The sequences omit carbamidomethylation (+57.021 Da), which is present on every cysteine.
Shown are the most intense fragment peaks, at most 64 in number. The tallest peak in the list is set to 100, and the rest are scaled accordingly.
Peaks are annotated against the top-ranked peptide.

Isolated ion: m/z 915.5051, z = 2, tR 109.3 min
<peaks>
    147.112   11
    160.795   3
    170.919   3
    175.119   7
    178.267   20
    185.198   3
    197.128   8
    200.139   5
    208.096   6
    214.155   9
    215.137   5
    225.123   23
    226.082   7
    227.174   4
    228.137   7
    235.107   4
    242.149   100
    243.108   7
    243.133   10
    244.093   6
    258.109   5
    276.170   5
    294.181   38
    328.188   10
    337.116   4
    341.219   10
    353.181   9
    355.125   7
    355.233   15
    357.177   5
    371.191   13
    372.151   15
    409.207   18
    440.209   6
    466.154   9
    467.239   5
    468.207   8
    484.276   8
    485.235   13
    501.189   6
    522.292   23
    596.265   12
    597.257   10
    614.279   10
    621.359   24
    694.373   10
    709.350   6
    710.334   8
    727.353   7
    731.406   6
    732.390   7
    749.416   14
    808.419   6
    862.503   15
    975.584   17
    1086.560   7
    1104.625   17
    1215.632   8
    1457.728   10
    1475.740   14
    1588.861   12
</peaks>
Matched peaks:
y1 +K	147.112
y2 +F	294.181
y3 +D	409.207
y4 +L	522.292
y5 +V	621.359
y6 +Q	749.416
y7 +L	862.503
y8 +L	975.584
y9 +E	1104.625
y13	1588.861
b2 +LQ	242.149
b3 +I	355.233
b4 +E	484.276
y2-H2O	276.170
y6-H2O	731.406
y6-NH3	732.390
b2-NH3	225.123
b6-NH3	709.350
a2	214.155
internal IE-CO	215.137
internal EN-H2O	226.082
internal LL	227.174
internal NQ	243.108
internal IE	243.133
internal EN	244.093
internal QE	258.109
internal VLD	328.188
internal LQV	341.219
internal QIE-H2O	353.181
internal IEN	357.177
internal QIE	371.191
internal ENQ	372.151
internal QIEN	485.235
internal ENQE	501.189
Ranking:
1. LQIENQELLQVLDFK (confident, 99%)
Chemical formula: C83H136N20O26
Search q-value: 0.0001
From protein: Cilia- and flagella-associated protein 263 (g.17881, A0A1B6ELY9)

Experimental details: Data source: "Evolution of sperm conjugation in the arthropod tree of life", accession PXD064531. Recorded for this sample: organism: Cuerna striata; material: spermatostyles (pooled from several males); extract: SDS-PAGE gel slice, in-gel tryptic digest; fraction: gel slice 3. Digest: trypsin. Note that the instrument was Orbitrap Fusion Lumos.